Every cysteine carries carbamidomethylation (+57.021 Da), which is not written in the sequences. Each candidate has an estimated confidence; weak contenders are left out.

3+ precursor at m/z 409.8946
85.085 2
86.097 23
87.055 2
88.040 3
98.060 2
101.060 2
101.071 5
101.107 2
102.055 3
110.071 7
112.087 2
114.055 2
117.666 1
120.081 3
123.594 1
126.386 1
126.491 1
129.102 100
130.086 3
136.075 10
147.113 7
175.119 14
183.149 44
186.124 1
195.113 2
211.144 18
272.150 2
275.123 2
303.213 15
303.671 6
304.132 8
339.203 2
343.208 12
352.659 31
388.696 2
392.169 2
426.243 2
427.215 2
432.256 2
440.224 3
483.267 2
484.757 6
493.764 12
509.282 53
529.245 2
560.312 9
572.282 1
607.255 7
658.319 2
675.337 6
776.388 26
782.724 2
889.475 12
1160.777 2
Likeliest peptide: AK(+42.01)PLTDQEKR
Estimated probability: 55%
Other candidates: (+42.01)-AKPLTDQEKR [40%]
Positional isomers that this scan does not fully resolve.
Neutral mass: 1226.662 Da
Matched peaks for the leading candidate: imm(L/I) 86.10; imm(D) 88.04; imm(Q) 101.07; imm(K) 101.11; imm(E) 102.06; imm(R-NH3) 112.09; y1 175.12; y4-NH3++ 272.15; y2 303.21; b3 339.20; y6++ 388.70; internal PLTD 427.22; y3 432.26; y8-H2O++ 484.76; y8++ 493.76; y4 560.31; y5-NH3 658.32; y5 675.34; y6 776.39; y7 889.48

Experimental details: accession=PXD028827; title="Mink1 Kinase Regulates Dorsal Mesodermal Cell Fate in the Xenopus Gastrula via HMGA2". Sampled organism(s): Xenopus tropicalis. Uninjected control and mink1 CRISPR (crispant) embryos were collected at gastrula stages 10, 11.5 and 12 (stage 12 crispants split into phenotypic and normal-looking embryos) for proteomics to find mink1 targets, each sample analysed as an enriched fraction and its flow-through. Sample conditions: material: whole embryo lysate, soluble fraction; genotype: mink1 crispant; treatment: Cas9 with mink1 sgRNA injection; time: stage 10. Instrument = LTQ Orbitrap Elite.